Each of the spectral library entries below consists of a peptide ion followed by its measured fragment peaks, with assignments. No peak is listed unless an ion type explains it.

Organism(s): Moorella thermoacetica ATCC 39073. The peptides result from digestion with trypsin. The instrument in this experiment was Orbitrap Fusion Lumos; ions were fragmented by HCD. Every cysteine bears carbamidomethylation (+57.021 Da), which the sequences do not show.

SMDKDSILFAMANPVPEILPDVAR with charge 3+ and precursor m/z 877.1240
[120.081,98] = F immonium
[175.119,137] = y(1)
[191.083,55] = a(2)
[340.187,88] = int PEI
[345.225,131] = y(3)
[463.235,77] = int LFAM
[505.291,77] = y(9)²⁺
[554.768,62] = b(10)²⁺
[557.307,175] = y(5)
[670.390,71] = y(6)
[777.343,63] = b(7)
[783.475,115] = y(7)
[890.434,133] = b(8)
[1009.568,1000] = y(9)
[1037.494,59] = b(9)
[1108.524,110] = b(10)
[1205.687,225] = y(11)
[1319.735,43] = y(12)
[1424.652,43] = b(13)
Certainty: 90%

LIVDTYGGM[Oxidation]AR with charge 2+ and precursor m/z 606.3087
[136.076,481] = Y immonium
[175.119,889] = y(1)
[199.180,1000] = a(2)
[227.175,580] = b(2)
[507.240,219] = y(5)
[597.313,234] = p-H2O²⁺
[670.300,225] = y(6)
[707.350,313] = y(7)-CH4SO
[771.349,200] = y(7)
[822.371,609] = y(8)-CH4SO
[886.373,667] = y(8)
[921.443,616] = y(9)-CH4SO
[985.442,500] = y(9)
Certainty: 99%

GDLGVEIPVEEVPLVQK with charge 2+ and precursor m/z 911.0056
[129.103,85] = y(1)-H2O
[157.097,69] = int GV
[169.134,89] = int PV-CO
[197.129,92] = int PV
[201.123,41] = int DL-CO
[211.144,78] = int IP
[228.135,38] = int VQ
[229.118,117] = int DL
[257.161,49] = y(2)-H2O
[258.144,95] = a(3)
[270.180,47] = int LGV
[275.171,93] = y(2)
[286.140,199] = b(3)
[310.213,99] = int IPV
[325.150,62] = b(4)-H2O
[326.171,98] = int PVE
[340.189,50] = int EIP
[343.161,174] = b(4)
[358.161,59] = int VEE
[374.239,118] = y(3)
[399.225,109] = int LGVE
[414.235,133] = a(5)
[438.271,111] = int PLVQ
[442.230,132] = b(5)
[455.213,335] = int PVEE
[543.278,76] = a(6)
[553.261,84] = b(6)-H2O
[554.282,345] = int PVEEV
[569.331,51] = y(10)²⁺
[571.274,207] = b(6)
[584.377,1000] = y(5)
[651.334,51] = int PVEEVP
[666.349,61] = b(7)-H2O
[683.446,94] = y(6)
[812.488,49] = y(7)
[941.528,94] = y(8)
[1137.652,713] = y(10)
[1250.742,70] = y(11)
[1379.782,75] = y(12)
Certainty: 99%